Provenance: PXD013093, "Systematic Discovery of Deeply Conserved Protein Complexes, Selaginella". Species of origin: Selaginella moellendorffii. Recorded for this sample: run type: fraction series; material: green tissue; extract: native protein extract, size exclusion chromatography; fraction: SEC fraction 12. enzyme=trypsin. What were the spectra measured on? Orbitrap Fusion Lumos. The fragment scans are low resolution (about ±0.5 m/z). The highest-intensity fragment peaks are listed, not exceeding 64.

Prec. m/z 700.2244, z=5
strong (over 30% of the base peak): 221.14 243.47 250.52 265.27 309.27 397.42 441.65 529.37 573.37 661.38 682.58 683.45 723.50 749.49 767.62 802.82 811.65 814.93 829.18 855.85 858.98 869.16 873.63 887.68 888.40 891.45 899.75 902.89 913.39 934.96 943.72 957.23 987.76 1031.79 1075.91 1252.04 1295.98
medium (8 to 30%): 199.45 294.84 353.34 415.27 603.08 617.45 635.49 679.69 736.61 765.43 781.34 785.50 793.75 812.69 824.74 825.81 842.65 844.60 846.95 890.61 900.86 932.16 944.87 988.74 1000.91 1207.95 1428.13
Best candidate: no reliable match
Measured neutral mass: 3496.086 Da